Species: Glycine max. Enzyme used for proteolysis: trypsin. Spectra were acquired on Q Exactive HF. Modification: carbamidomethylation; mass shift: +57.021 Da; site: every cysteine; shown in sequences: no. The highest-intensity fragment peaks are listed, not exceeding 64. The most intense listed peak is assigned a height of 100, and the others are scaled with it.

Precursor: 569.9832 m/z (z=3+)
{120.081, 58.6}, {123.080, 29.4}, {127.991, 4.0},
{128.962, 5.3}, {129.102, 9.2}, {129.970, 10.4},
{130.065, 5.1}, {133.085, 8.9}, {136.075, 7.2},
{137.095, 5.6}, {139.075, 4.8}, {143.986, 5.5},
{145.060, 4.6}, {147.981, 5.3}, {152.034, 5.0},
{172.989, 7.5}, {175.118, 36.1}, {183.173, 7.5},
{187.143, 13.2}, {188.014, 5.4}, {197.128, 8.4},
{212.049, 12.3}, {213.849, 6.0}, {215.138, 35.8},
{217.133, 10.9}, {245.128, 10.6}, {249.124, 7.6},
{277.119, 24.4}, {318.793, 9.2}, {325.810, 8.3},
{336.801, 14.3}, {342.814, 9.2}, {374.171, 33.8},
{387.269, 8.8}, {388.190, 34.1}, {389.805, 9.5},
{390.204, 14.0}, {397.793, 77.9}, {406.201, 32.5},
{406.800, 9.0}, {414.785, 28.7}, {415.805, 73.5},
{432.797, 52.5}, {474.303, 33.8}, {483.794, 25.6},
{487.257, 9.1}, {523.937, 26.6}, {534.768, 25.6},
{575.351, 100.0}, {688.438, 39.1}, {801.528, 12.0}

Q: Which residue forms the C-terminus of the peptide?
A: R, arginine.

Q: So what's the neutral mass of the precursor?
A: 1706.928 Da, which is the difference m/z − 1.00728 multiplied by 3.

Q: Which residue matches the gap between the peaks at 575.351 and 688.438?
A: A residue mass of 113.084, that of leucine or isoleucine (L/I), matches the observed gap of 113.087.

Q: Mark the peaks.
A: 120.081 = imm. F | 145.060 = b2 | 175.118 = y1 | 374.171 = int(PFE) | 387.269 = y3 | 390.204 = int(FEL) | 474.303 = y4 | 487.257 = int(PFEL) | 575.351 = y5 | 688.438 = y6 | 801.528 = y7

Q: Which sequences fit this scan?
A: GSPFELFELLTSLVR, 99%

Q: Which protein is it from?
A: Transmembrane protein (LOC100790514, C6TFE3), residues 252 to 266 (shared; other genes: 1).